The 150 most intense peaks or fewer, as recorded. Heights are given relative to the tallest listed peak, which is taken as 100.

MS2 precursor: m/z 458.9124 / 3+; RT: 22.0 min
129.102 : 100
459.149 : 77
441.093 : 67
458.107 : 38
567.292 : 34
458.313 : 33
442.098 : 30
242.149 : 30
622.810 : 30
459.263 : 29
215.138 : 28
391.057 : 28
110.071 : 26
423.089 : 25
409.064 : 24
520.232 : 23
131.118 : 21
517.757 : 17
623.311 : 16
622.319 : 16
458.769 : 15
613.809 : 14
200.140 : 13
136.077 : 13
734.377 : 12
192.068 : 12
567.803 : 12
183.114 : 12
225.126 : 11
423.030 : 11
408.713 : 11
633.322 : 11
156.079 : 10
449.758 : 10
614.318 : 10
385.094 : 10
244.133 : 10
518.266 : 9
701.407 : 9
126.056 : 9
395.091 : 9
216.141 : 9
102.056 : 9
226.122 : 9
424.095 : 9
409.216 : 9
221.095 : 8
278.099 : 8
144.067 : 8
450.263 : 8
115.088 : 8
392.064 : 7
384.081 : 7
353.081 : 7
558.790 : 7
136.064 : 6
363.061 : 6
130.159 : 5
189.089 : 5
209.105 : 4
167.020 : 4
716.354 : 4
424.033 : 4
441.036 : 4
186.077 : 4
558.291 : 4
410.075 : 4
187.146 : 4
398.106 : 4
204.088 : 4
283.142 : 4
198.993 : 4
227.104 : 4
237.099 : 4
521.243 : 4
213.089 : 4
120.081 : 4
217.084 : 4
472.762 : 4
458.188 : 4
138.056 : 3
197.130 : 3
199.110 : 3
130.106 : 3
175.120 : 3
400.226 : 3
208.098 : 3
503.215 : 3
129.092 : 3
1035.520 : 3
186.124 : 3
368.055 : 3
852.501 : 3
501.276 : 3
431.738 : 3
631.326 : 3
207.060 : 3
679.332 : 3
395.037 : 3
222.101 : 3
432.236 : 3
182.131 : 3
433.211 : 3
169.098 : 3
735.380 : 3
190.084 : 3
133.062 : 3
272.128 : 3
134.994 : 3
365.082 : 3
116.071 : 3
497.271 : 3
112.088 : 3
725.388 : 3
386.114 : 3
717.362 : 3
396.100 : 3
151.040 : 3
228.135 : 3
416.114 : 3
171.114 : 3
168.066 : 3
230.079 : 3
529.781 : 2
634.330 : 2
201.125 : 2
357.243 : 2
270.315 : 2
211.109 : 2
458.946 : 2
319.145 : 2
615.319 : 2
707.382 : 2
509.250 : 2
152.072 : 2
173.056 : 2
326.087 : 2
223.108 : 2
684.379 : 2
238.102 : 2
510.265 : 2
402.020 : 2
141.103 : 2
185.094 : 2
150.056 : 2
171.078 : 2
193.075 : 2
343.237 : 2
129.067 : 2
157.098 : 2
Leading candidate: IQVGDKTISKDNG
Estimated confidence: confident, 99%
Modifications: none
Molecular formula: C57H99N17O22
Monoisotopic mass: 1373.7151 Da
Error: +0.2 ppm
Bond coverage: 9 of 12
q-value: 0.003
From protein: acetyl-CoA C-acyltransferase (LOC103511957, A0A1S3D5P3)
Residues: 262-274
Protein's organism: Diaphorina citri
Neutral mass: 1373.715 Da
Peak annotations: 567.292 y11++ | 242.149 b2 | 622.810 y12-NH3++ | 520.232 y5 | 517.757 y10++ | 623.311 y12-NH3++ M+1 | 622.319 y12-H2O++ | 734.377 y7 | 225.126 b2-NH3 | 633.322 y6 | 558.790 y11-NH3++ | 716.354 y7-H2O | 558.291 y11-H2O++ | 208.098 y4-H2O++ | 503.215 y5-NH3 | 431.738 y8++ | 631.326 y12++ | 432.236 y8++ M+1 | 433.211 y4 | 735.380 y7 M+1 | 190.084 y2 | 725.388 b7-NH3 | 717.362 y7-H2O M+1 | 634.330 y6 M+1 | 509.250 y10-NH3++ | 173.056 y2-NH3 | 343.237 int. KTI

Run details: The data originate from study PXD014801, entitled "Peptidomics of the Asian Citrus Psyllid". The sample was taken from Diaphorina citri. Measurement was carried out with no protease digestion. The measurements were made on Orbitrap Fusion Lumos.